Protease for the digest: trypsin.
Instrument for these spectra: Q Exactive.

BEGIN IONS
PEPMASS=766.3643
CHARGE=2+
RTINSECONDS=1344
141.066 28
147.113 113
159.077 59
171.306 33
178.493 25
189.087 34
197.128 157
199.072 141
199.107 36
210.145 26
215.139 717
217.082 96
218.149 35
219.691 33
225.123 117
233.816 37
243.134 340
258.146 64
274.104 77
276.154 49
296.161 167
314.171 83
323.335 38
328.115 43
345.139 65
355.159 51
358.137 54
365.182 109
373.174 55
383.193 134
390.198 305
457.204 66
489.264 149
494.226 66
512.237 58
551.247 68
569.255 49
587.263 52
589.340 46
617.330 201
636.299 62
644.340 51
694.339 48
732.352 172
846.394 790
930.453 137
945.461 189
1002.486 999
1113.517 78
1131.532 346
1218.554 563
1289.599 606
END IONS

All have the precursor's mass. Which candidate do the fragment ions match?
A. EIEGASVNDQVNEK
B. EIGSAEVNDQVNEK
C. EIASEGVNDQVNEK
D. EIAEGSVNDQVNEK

Which one? C, EIASEGVNDQVNEK.

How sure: firm
Fragment ions: 147.113 y1, 276.154 y2, 390.198 y3, 489.264 y4, 617.330 y5, 732.352 y6, 846.394 y7, 945.461 y8, 1002.486 y9, 1131.532 y10, 1218.554 y11, 1289.599 y12, 243.134 b2, 314.171 b3, 587.263 b6, 258.146 y2-H2O, 373.174 y3-NH3, 1113.517 y10-H2O, 636.299 y12-H2O^2, 225.123 b2-H2O, 296.161 b3-H2O, 383.193 b4-H2O, 512.237 b5-H2O, 569.255 b6-H2O, 215.139 a2, 141.066 internal-AS-H2O, 159.077 internal-AS, 189.087 internal-SE-CO, 199.072 internal-SE-H2O, 217.082 internal-SE, 274.104 internal-SEG, 345.139 internal-ASEG, 358.137 internal-NDQ, 457.204 internal-VNDQ